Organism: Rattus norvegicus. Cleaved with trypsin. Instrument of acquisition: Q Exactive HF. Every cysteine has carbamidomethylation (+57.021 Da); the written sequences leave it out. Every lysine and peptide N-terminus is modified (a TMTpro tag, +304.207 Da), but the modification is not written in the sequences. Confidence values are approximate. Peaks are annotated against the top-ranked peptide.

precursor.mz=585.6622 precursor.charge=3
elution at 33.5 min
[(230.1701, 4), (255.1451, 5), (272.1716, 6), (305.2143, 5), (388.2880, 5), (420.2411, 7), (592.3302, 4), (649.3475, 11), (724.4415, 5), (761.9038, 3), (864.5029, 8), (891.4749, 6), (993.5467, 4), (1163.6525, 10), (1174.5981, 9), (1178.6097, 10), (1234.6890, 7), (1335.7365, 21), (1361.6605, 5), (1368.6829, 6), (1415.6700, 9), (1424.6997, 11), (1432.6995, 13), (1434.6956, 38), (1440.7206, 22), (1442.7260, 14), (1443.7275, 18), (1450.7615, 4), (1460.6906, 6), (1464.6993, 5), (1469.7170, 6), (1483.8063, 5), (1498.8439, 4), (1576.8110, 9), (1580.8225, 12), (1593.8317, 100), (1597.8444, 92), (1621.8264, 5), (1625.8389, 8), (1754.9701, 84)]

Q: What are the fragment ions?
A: 272.1716 y(2) +PR | 864.5029 y(4) +CK | 993.5467 y(5) +E | 1163.6525 y(7) +GL | 1234.6890 y(8) +A | 1335.7365 y(9) +T | 420.2411 b(1) +D | 592.3302 b(3) +TA | 649.3475 b(4) +G | 891.4749 b(6) +LE | 1483.8063 b(8) +CK | 255.1451 y(2)-NH3 | 1754.9701 precursor | 305.2143 tag ion

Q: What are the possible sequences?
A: DTAGLECKPR
Confidence: 99%

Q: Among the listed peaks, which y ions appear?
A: y2, y4, y5, y7, y8 and y9.

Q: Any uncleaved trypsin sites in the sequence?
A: No missed sites.

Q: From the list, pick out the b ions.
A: b1, b3, b4, b6 and b8.

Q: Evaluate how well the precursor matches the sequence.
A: Since the calculated m/z is 585.6620, the error works out to +0.3 ppm.